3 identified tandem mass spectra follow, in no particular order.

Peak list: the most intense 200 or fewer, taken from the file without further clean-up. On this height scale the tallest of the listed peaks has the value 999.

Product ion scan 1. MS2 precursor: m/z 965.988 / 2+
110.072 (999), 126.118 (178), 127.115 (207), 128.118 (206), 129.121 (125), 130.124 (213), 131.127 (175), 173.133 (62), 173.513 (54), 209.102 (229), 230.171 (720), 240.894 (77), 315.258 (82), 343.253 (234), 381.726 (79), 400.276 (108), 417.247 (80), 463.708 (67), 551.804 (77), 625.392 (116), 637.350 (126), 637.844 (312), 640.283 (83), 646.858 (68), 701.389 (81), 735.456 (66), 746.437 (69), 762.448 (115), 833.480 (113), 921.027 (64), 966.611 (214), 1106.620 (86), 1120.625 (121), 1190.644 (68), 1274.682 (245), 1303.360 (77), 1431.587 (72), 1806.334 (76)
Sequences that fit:
1. [TMT6plex]-IGPQHAATNATHAGNQGG, 0.90
PTMs: a TMT 6/10/11-plex tag on the N-terminus | Bond coverage: 8 of 17 | Protein match: Ras-related protein Rab-2A (RAB2A, P61019) | Precursor neutral mass: 1929.961 Da
Identified fragments: 110.072 (immonium H), 126.118 (reporter ion), 209.102 (internal-HA), 230.171 (whole tag), 315.258 (a1), 343.253 (b1), 400.276 (b2), 463.708 (y10^2), 551.804 (b9-17^2), 625.392 (b4), 637.350 (b11-18^2), 637.844 (b11-17^2), 640.283 (y7), 762.448 (b5), 833.480 (b6), 1190.644 (b10), 1274.682 (b11-17)

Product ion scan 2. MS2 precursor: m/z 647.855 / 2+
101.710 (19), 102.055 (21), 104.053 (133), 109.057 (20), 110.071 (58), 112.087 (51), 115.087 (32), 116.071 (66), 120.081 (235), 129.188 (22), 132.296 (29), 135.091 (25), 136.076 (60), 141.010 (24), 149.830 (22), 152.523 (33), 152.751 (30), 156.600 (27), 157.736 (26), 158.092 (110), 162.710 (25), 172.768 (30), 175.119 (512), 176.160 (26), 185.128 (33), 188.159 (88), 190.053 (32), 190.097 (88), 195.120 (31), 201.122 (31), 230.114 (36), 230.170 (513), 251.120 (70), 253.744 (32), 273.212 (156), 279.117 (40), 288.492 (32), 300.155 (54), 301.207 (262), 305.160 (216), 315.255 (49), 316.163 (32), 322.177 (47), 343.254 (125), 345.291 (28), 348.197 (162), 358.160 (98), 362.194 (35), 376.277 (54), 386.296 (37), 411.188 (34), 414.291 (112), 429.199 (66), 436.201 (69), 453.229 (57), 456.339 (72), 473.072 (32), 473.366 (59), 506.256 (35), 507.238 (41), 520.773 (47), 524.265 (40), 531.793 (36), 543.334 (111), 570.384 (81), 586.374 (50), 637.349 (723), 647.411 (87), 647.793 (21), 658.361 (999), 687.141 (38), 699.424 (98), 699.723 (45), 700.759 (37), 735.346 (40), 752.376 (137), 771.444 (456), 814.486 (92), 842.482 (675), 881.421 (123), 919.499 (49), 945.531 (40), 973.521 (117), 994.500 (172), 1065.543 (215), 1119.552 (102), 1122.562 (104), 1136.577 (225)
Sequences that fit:
1. [TMT6plex]-ALEDLAMFR, 0.98
PTMs: a TMT 6/10/11-plex tag on the N-terminus | Bond coverage: 8 of 8 | Precursor neutral mass: 1293.695 Da
Identified fragments: 102.055 (immonium E), 104.053 (immonium M), 112.087 (immonium R-17), 120.081 (immonium F), 158.092 (y1-17), 175.119 (y1), 185.128 (internal-LA), 230.170 (whole tag), 251.120 (internal-MF-28), 273.212 (a1), 279.117 (internal-MF), 300.155 (internal-DLA), 301.207 (b1), 305.160 (y2-17), 358.160 (internal-LED), 386.296 (a2), 414.291 (b2), 429.199 (internal-EDLA), 436.201 (y3-17), 453.229 (y3), 506.256 (y4-18), 507.238 (y4-17), 524.265 (y4), 543.334 (b3), 637.349 (y5), 658.361 (b4), 735.346 (y6-17), 752.376 (y6), 771.444 (b5), 814.486 (a6), 842.482 (b6), 881.421 (y7), 945.531 (a7), 973.521 (b7), 994.500 (y8)

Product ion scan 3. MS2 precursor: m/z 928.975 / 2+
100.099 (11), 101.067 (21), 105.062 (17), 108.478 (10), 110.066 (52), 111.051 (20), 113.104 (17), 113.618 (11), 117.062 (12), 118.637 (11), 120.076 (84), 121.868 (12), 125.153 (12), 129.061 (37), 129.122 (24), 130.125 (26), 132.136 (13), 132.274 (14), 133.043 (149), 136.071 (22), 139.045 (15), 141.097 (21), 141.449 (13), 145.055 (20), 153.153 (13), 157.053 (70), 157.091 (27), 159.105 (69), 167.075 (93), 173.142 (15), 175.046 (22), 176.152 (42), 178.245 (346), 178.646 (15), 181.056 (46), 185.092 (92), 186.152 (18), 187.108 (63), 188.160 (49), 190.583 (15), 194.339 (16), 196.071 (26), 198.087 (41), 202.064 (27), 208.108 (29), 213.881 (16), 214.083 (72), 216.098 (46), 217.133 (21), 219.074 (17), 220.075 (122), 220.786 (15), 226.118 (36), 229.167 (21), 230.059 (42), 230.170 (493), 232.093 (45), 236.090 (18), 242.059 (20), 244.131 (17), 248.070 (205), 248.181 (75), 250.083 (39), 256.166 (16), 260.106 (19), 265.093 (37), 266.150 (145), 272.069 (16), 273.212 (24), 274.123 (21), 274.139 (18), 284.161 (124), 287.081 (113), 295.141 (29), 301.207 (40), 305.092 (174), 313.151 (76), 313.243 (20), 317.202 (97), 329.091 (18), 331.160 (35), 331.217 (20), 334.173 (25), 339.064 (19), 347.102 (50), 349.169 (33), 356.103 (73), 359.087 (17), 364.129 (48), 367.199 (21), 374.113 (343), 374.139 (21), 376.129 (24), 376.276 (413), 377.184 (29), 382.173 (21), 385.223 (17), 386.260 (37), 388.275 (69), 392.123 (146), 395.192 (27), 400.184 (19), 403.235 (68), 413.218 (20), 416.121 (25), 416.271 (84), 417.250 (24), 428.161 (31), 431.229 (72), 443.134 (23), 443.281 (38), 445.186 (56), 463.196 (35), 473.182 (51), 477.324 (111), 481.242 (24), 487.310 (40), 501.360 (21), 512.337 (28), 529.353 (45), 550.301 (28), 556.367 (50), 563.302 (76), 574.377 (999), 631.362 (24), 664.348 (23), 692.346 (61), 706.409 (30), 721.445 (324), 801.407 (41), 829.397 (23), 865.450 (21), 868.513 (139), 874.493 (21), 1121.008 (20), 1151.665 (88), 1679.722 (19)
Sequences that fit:
1. C[Carbamidomethyl]SGSVSQPSVFFPTK[TMT6plex], 0.99
PTMs: carbamidomethylation on C1 and a TMT 6/10/11-plex tag on K15 | Bond coverage: 9 of 14 | Protein match: Reelin (RELN, P78509) | Precursor neutral mass: 1855.935 Da
Identified fragments: 133.043 (a1), 185.092 (internal-PS), 187.108 (internal-SV), 198.087 (internal-SQ-18), 214.083 (internal-SGS-18), 216.098 (internal-SQ), 220.075 (a2), 226.118 (internal-QP), 230.059 (b2-18), 230.170 (whole tag), 232.093 (internal-SGS), 244.131 (internal-GSV), 248.070 (b2), 266.150 (internal-PSV-18), 274.139 (internal-SVS), 284.161 (internal-PSV), 287.081 (b3-18), 295.141 (internal-SQP-18), 305.092 (b3), 313.151 (internal-SQP), 331.160 (internal-SGSV), 364.129 (a4), 374.113 (b4-18), 376.276 (y1), 392.123 (b4), 400.184 (internal-SQPS), 431.229 (internal-PSVF), 473.182 (b5-18), 477.324 (y2), 481.242 (internal-SVFF), 556.367 (y3-18), 574.377 (y3), 631.362 (y9-18^2), 721.445 (y4), 868.513 (y5), 1151.665 (y8)

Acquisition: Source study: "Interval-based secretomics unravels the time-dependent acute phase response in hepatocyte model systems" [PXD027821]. Material from Homo sapiens was analysed. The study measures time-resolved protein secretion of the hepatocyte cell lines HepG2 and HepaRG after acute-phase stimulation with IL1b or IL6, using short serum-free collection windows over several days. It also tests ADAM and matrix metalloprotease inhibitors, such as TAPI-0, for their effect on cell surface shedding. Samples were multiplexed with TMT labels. The digest was prepared with trypsin. These spectra were measured on Q Exactive.